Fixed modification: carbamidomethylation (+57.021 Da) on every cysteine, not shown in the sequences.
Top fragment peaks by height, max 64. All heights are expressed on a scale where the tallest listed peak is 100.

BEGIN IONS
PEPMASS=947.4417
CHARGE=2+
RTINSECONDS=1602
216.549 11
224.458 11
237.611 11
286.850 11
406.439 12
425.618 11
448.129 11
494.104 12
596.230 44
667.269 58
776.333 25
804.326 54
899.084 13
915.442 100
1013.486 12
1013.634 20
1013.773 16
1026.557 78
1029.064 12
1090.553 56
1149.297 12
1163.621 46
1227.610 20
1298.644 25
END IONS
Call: [Acetyl]-ASEEHAHPLAESGM[Oxidation]TIR [60%]
Measured neutral mass: 1892.869 Da
Peaks accounted for: 1090.553 y_10; 1227.610 y_11 +H; 1298.644 y_12 +A; 596.230 b_5; 667.269 b_6 +A; 804.326 b_7 +H; 1026.557 y_10-CH4SO; 1163.621 y_11-CH4SO; 776.333 a_7; 915.442 precursor-CH4SO 2+

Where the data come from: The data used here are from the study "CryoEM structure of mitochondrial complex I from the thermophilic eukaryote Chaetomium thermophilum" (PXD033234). organism=Thermochaetoides thermophila. Experimental condition: material: purified mitochondrial complex I. Proteolysis: trypsin. Acquisition details: instrument Orbitrap Fusion Lumos, fragmentation HCD.